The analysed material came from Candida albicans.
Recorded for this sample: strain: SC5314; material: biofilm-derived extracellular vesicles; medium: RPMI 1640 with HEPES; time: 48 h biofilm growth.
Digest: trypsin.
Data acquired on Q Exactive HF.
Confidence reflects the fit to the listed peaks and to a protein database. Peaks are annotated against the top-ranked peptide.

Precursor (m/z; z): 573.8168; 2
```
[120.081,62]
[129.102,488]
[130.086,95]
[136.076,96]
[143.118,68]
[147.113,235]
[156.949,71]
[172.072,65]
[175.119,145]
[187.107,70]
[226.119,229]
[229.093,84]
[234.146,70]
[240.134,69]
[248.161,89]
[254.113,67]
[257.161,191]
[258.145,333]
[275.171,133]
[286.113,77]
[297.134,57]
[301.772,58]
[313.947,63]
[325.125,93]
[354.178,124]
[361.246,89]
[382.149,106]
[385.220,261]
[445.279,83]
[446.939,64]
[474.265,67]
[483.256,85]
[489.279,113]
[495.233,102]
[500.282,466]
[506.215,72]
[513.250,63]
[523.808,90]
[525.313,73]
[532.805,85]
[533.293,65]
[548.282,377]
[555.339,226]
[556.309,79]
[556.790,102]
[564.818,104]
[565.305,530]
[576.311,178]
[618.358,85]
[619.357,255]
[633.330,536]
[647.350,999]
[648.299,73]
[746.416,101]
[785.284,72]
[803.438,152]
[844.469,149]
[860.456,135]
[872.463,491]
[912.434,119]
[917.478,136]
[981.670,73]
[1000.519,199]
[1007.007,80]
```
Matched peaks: y1+ = 147.11, y2+ = 275.17, y4+ = 500.28, b3+ = 385.22, b4+ = 548.28, b5+ = 647.35, b7+ = 872.46, b8+ = 1000.52, y1-H2O+ = 129.10, y1-NH3+ = 130.09, y2-H2O+ = 257.16, y2-NH3+ = 258.15, y4-NH3+ = 483.26, a5+ = 619.36, a7+ = 844.47, prec-NH3++ = 565.31, int. PQ = 226.12, int. PQQ = 354.18, Imm-Y = 136.08
Best hit: RIDYVPQQK
Confidence in the match: 98%
Mods: none | Chemical formula: C51H83N15O15 | Error: -0.2 ppm | Explained intensity: 56% | Bonds covered: 5 of 8 | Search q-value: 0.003 | Taxon: Candida albicans | Measured neutral mass: 1145.619 Da | Order taken from the database: R1-D3, P6-Q7